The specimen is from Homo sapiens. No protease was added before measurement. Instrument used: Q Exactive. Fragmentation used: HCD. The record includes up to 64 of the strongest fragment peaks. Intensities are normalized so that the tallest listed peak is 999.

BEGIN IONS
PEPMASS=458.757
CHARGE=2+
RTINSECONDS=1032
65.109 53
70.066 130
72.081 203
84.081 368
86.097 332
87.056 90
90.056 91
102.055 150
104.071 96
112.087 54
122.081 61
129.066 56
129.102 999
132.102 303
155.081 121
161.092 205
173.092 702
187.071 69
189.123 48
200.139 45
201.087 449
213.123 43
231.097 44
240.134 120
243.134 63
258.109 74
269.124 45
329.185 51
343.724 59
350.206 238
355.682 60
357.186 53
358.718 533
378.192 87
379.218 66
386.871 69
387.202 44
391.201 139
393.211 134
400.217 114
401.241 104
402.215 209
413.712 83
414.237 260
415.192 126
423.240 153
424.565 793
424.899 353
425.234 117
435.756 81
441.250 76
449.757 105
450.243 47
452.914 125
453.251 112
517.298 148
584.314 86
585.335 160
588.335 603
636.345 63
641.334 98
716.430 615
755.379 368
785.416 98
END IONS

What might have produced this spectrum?
AEKAKAGEL
Est. probability: 0.98

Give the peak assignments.
- 84.081: immonium K-NH3
- 86.097: immonium L/I
- 102.055: immonium E
- 129.066: internal AG
- 132.102: y1
- 173.092: a2
- 187.071: internal GE
- 200.139: internal KA
- 201.087: b2
- 243.134: y2-H2O
- 258.109: internal AGE
- 329.185: b3
- 350.206: y7-NH3 2+
- 358.718: y7 2+
- 393.211: b8 2+
- 400.217: b4
- 414.237: y8-H2O 2+
- 423.240: y8 2+
- 449.757: precursor-H2O 2+
- 450.243: precursor-NH3 2+
- 517.298: y5
- 588.335: y6
- 716.430: y7
- 785.416: b8